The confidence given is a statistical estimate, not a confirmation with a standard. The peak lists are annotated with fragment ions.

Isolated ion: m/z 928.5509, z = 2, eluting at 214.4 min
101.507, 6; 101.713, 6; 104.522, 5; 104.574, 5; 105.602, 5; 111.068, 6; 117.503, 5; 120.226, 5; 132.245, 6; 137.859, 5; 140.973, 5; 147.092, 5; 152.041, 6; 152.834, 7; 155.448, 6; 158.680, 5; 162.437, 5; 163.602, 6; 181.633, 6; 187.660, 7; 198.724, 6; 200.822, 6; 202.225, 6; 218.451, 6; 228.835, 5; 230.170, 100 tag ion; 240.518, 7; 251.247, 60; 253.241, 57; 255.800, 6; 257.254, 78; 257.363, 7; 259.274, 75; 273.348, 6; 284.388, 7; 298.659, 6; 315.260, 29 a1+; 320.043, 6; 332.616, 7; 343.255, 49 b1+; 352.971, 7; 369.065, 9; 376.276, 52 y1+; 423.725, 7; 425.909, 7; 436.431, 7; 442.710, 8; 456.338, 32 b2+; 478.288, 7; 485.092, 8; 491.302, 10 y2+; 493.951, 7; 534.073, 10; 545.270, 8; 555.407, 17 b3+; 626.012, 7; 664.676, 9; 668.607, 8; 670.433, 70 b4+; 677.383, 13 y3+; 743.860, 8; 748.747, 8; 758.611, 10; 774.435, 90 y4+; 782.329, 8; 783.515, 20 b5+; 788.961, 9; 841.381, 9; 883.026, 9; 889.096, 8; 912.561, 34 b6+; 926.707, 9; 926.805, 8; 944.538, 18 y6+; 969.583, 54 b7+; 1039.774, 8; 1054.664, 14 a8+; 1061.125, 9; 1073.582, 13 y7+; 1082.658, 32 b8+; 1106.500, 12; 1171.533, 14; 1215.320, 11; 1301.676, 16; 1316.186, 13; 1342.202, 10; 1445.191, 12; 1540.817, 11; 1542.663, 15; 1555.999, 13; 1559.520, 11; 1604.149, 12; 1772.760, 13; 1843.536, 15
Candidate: (+229.16)-ILVDIEGLPWDK(+229.16) (very high, 99%)
PTMs: a TMT 6/10/11-plex tag on the N-terminus and a TMT 6/10/11-plex tag on K12 | Chemical formula: C82[13C]8H144N16[15N]2O23 | Calculated mass: 1855.0861 Da | Error: +0.6 ppm | Explained intensity: 43% | Bond coverage: 11 of 11 | Source protein: Alpha-1,4 glucan phosphorylase (MGAL_10B047227, A0A8B6CW94) | Order not fixed by the main ion series: none

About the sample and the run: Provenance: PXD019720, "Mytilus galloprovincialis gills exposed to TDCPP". The sample material stems from Mytilus galloprovincialis. Sample details: run type: fraction series; material: gills; mixed conditions: control, solvent control (acetone) and TDCPP 10 µg/L at 7 and 28 days; extract: high pH reversed-phase peptide fraction; fraction: fraction 6. The proteins were cleaved with trypsin. MS instrument: LTQ Orbitrap Elite.